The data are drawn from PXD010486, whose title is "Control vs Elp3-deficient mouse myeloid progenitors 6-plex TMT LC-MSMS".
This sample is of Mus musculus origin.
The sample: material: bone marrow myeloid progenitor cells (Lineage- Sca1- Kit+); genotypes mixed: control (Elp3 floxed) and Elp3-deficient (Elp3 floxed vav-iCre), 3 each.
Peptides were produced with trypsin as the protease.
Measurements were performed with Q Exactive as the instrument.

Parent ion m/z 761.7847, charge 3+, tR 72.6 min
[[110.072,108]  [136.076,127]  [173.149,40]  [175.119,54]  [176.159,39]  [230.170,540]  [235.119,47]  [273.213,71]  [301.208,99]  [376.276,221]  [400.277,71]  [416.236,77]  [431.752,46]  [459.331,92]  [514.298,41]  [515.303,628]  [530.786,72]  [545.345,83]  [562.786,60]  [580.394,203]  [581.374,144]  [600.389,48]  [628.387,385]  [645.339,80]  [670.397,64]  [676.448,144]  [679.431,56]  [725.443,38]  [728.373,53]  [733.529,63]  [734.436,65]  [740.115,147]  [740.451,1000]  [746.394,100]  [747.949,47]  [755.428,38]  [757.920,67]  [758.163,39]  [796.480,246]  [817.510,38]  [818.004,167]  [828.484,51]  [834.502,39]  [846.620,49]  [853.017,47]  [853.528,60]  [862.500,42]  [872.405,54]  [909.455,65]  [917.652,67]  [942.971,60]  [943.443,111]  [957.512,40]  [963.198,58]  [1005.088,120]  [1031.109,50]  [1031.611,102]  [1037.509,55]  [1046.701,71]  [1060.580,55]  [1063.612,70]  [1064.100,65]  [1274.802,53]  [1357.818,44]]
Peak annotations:
ion	m/z
y1	376.276
y2	733.529
y3	846.620
y4	917.652
y4 2+	459.331
y5	1046.701
y6 2+	580.394
y7	1274.802
y10 2+	828.484
b1	301.208
b2	400.277
b3	515.303
b4	628.387
b5	725.443
b6	862.500
b6 2+	431.752
b8 2+	562.786
y10-CH4SO 2+	796.480
a1	273.213
a4	600.389
a6	834.502
p-CH4SO 3+	740.451
imm. H	110.072
intact tag	230.170
Plausible peptides: {"[TMT6plex]-AVDIPHM[Oxidation]DIEALK[TMT6plex]K[TMT6plex]": "very high, 99%"}
PTMs: a TMT 6/10/11-plex tag on the N-terminus, oxidation on M7, a TMT 6/10/11-plex tag on K13 and a TMT 6/10/11-plex tag on K14
Formula: C94[13C]12H178N21[15N]3O28S
Monoisotopic mass: 2282.3277 Da